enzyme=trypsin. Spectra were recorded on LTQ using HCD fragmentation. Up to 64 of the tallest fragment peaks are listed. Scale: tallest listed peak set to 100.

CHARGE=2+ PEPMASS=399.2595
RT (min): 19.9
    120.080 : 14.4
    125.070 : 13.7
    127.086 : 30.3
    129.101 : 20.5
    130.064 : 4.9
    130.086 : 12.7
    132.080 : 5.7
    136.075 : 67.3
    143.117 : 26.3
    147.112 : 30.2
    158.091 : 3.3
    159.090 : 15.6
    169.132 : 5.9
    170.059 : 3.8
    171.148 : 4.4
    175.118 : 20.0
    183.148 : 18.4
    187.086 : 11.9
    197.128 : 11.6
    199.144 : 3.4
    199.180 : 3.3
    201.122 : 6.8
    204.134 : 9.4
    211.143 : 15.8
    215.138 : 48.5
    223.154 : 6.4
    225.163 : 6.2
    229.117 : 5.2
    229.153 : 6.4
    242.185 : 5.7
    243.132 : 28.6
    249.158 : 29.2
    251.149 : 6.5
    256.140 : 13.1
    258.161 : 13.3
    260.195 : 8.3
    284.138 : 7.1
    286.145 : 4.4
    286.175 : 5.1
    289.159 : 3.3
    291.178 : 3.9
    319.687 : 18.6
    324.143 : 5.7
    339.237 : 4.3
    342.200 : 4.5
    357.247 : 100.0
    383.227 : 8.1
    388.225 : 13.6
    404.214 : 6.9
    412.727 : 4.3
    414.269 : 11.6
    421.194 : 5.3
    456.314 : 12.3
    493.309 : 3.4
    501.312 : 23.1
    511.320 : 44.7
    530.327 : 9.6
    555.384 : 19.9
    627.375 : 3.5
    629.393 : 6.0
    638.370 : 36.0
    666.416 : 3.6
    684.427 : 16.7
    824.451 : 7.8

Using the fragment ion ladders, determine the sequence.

A neutral mass of 796.504 Da follows from the precursor at m/z 399.2595 with charge 2+.

Reading from the C-terminal end, the y series starts at water plus a proton (19.018):
y1 147.112: +128.094 = K
y2 260.195: +113.083 = L/I
y3 357.247: +97.052 = P
y4 456.314: +99.067 = V
y5 555.384: +99.070 = V
y6 684.427: +129.043 = E
The last y ion falls 113.08 short of MH+, which corresponds to L/I

From a start of one proton (1.007), the b ions read from the N-terminal end:
b2 243.132: +242.125 = possibly E + L/I, or K + N (order not shown)
b3 342.200: +99.068 = V

Calculated mass 796.506 Da; matched peptide LEVVPLK. Note that the steps do not separate L from I.

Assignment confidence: firm
Ions assigned:
129.10 → y1-H2O
130.09 → y1-NH3
147.11 → y1
215.14 → a2
242.19 → y2-H2O
243.13 → b2
260.20 → y2
339.24 → y3-H2O
342.20 → b3
357.25 → y3
456.31 → y4
555.38 → y5
666.42 → y6-H2O
684.43 → y6